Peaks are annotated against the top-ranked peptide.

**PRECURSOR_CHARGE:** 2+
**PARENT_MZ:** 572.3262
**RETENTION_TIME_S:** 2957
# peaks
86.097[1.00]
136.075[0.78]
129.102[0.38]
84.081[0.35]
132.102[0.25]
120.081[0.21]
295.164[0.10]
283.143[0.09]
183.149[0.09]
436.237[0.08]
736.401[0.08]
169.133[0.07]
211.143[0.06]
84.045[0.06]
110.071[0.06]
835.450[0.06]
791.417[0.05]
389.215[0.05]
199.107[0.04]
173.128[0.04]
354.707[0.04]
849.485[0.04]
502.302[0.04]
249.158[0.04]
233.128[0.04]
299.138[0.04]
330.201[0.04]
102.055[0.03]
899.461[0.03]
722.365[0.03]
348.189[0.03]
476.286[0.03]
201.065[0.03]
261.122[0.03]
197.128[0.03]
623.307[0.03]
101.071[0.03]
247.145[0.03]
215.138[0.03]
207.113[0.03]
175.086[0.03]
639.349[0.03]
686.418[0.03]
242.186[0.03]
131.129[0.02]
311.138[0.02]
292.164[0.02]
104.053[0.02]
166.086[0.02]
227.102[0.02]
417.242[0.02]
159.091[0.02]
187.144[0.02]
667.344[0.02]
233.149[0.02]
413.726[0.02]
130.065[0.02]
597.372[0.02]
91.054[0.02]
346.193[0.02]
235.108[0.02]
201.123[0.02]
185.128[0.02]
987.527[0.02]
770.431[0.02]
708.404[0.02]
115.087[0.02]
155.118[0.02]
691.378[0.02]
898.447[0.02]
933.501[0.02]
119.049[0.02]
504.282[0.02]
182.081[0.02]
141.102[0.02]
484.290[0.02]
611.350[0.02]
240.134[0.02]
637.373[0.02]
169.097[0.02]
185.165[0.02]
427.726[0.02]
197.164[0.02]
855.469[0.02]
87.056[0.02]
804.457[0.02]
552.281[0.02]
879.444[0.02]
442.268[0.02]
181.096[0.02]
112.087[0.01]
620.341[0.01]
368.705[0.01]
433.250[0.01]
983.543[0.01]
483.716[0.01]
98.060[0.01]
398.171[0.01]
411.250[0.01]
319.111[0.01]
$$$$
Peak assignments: 132.102 [y1]; 295.164 [y2]; 770.431 [y6]; 933.501 [y7]; 211.143 [b2]; 502.302 [b4]; 686.418 [b6]; 849.485 [b7]; 484.290 [b4-18]; 597.372 [b5-18]; 183.149 [a2]; 185.128 [int(IA)]; 207.113 [int(AY-28)]; 233.128 [int(PY-28)]; 235.108 [int(AY)]; 242.186 [int(KI)]; 261.122 [int(PY)]; 292.164 [int(YK)]; 348.189 [int(IAY)]; 389.215 [int(PYK)]; 398.171 [int(AYY)]; 476.286 [int(YKIA)]; 736.401 [int(PYKIAY)]; 84.081 [K-17 immonium]; 86.097 [L/I immonium]; 136.075 [Y immonium]
Interpretation: LPYKIAYYI (confidence 98%)
Modified residues: none | Formula: C59H86N10O13 | Calculated monoisotopic mass: 1142.6376 Da | Intensity explained: 56% | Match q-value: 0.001 | Species: Homo sapiens | Observed mass: 1142.638 Da | Residues the ladder does not order: L1-P2, I5-A6

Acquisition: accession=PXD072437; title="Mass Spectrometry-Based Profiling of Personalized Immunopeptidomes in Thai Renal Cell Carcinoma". Species of origin: Homo sapiens. The sample: material: kidney tumour tissue; clinical group: renal cell carcinoma; extract: HLA class I immunopeptides (W6/32 immunoprecipitation); fraction: 7. No enzymatic digestion preceded the measurement of these peptides. The mass spectrometer used for acquisition was Q Exactive HF.